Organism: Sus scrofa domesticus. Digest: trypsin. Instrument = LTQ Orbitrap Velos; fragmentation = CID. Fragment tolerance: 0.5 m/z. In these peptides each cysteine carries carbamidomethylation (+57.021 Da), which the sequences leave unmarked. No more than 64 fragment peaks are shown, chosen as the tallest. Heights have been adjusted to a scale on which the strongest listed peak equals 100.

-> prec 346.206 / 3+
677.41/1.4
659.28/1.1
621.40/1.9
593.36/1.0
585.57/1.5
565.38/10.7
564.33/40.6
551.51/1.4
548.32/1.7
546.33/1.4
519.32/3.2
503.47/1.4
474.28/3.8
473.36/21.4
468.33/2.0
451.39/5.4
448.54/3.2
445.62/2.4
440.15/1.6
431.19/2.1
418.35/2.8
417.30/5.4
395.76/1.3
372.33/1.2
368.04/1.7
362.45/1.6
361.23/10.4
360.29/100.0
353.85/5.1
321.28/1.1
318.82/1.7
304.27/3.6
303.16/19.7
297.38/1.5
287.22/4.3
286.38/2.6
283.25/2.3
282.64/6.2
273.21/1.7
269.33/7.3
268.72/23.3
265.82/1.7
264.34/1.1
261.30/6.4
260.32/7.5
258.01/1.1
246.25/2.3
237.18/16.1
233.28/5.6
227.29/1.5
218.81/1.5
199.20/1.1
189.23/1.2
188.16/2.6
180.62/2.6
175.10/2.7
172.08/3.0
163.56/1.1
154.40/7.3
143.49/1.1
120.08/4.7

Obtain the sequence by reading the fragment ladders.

Taking the precursor at m/z 346.206 with its charge of 3+, we get a neutral mass of 1035.596 Da.

Here is the y series, read from the C-terminus and starting from water plus a proton (19.018):
y1 175.10: +156.08 = R
y2 303.16: +128.06 = K/Q
y3 360.29: +57.13 = G
y4 473.36: +113.07 = L/I
Last y -> MH+ (whole peptide): 563.24 = residues not identified by this step

Beginning at a proton (1.007), read the b ions from the N-terminus:
b ion 451.39: +450.38 = residues not identified by this step
b ion 564.33: +112.94 = L/I

Partial sequence: <450.38>LLG(K/Q)R. Read L as L or I.

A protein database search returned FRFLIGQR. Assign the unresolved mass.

450.38 = FRF (calculated 450.238)
Whole peptide: calculated 1035.598 Da, measured 1035.596.

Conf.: 99%
Fragment annotation: 175.10 (y1); 237.18 (y4 2+); 282.64 (b4 2+); 287.22 (b2-NH3); 303.16 (y2); 360.29 (y3); 361.23 (y3 isotope); 451.39 (b3); 473.36 (y4); 474.28 (y4 isotope); 564.33 (b4); 565.38 (b4 isotope)